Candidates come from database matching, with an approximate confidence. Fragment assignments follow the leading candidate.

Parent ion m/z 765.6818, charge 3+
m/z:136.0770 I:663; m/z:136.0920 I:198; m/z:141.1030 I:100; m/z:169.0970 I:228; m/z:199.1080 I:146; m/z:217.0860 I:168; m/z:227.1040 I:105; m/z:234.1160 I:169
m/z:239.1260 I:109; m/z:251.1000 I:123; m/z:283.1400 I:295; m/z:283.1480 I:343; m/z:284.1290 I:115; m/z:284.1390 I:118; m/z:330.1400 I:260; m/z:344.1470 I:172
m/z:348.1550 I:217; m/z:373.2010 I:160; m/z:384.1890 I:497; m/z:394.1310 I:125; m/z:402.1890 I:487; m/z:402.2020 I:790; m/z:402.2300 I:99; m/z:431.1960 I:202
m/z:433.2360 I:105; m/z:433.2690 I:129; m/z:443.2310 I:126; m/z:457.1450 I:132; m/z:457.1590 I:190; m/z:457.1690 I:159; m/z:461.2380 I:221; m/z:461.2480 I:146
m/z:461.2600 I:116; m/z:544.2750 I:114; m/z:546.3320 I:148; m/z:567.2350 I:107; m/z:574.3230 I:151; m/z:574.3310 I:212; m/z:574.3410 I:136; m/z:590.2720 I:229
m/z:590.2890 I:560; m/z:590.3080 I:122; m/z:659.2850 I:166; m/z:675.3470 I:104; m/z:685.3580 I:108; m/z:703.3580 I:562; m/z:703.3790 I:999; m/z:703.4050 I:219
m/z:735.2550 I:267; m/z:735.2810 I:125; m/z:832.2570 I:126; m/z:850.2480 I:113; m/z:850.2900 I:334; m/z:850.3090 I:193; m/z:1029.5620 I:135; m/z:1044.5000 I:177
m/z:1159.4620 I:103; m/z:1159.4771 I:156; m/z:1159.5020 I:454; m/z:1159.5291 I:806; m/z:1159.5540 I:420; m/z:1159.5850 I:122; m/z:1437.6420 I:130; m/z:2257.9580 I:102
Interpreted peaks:
234.1160 y2
402.2020 y4
461.2380 b4
574.3230 b5
703.3580 b6
1044.5000 b9
1159.5020 b10
1437.6420 b12
217.0860 y2-NH3
384.1890 y4-H2O
443.2310 b4-H2O
685.3580 b6-H2O
546.3320 a5
283.1400 internal PAN
344.1470 internal DVE
348.1550 internal PSY
394.1310 internal DDY
457.1590 internal PEDD
590.2890 internal PSYIE
735.2550 internal PEDDYD
136.0770 imm Y
284.1390 internal PAN 13C
Candidate sequences:
1. IPSYIEPEDDYDDVEIPANT [strong]
Mods: none | Chemical formula: C101H147N21O40 | Theoretical neutral mass: 2294.0114 Da | Precursor mass error: +5.3 ppm | Intensity explained: 42% | Cleavages seen: 8 of 19 | From protein: SLP adapter and CSK-interacting membrane protein (SCIMP, Q6UWF3) | Organism: Homo sapiens | Precursor neutral mass: 2294.024 Da | Residues the ladder does not order: I1-Y4, P7-D9, Y11-D12, D13-I16, P17-A18, N19-T20

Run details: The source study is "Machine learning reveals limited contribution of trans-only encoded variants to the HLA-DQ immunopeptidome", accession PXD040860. Origin (species): Homo sapiens. Conditions of this sample: run type: fraction series; strain: IHW09004; material: HLA-homozygous B lymphoblastoid cells; medium: RPMI with 15% fetal bovine serum and sodium pyruvate; extract: HLA-DQ-bound peptides (SPVL3 antibody affinity eluate); fraction: RP-HPLC fraction 23. The peptides were measured without protease digestion. Which instrument? TripleTOF 5600.